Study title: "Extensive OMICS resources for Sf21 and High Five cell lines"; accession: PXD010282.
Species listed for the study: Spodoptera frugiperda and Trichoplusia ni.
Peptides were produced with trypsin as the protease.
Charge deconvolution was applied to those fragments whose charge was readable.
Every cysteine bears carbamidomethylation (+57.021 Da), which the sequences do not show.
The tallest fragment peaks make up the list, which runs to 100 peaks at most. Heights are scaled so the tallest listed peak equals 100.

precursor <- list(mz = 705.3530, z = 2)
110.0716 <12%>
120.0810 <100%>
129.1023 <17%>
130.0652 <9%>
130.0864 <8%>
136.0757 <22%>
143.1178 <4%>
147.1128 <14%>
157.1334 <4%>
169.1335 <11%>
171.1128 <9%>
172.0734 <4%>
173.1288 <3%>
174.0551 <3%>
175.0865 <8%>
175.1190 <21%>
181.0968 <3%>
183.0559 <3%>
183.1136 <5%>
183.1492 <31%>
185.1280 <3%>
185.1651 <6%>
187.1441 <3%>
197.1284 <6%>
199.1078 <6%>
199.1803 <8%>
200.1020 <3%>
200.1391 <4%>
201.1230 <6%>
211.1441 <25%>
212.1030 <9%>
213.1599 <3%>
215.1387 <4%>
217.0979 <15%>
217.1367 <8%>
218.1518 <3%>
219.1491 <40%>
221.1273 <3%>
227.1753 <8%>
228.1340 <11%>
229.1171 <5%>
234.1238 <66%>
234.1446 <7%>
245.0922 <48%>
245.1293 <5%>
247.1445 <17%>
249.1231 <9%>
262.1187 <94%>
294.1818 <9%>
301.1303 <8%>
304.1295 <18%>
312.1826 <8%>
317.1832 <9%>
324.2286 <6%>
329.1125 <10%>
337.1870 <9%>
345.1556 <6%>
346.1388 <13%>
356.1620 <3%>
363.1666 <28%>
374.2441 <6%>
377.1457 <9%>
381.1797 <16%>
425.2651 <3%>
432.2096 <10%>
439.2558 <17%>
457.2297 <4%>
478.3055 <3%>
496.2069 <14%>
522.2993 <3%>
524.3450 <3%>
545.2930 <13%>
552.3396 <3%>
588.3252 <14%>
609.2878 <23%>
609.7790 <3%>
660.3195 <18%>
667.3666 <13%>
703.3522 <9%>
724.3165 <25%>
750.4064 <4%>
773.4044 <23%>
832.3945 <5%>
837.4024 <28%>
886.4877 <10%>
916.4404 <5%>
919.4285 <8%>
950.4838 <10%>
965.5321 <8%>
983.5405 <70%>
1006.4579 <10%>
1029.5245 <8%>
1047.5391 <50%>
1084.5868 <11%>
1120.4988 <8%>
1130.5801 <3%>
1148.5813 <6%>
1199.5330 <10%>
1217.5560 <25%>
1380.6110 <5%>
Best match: NFTPLLDLDM(+15.99)SK
Probability: 0.99
Next best: -
Modifications: oxidation on M10
Elemental formula: C62H100N14O21S
Monoisotopic mass: 1408.6908 Da
Measured neutral mass: 1408.691 Da
Residues the ladder does not order: N1-F2
Matched peaks:
immonium F: 120.08
y1-H2O: 129.10
y1-NH3: 130.09
y1: 147.11
int. TP-CO: 171.11
int. TP-H2O: 181.10
int. PL-CO: 183.15
int. TP: 199.11
int. LL-CO: 199.18
int. LD-CO: 201.12
int. PL: 211.14
int. FT-CO: 221.13
int. LL: 227.18
int. LD: 229.12
a2: 234.12
y2: 234.14
b2-NH3: 245.09
int. FT: 249.12
b2: 262.12
y3-CH4SO: 317.18
int. PLL: 324.23
b3-H2O: 345.16
b3-NH3: 346.14
b3: 363.17
y3: 381.18
y4-CH4SO: 432.21
int. PLLD: 439.26
int. LDLD: 457.23
y4: 496.21
y5-CH4SO: 545.29
int. PLLDL: 552.34
y5: 609.29
y6-CH4SO: 660.32
int. PLLDLD: 667.37
y6: 724.32
y7-CH4SO: 773.40
y7: 837.40
y8-CH4SO: 886.49
y8: 950.48
y9-CH4SO: 983.54
b9: 1029.52
y9: 1047.54
y10-CH4SO: 1084.59
y10-H2O: 1130.58
y10: 1148.58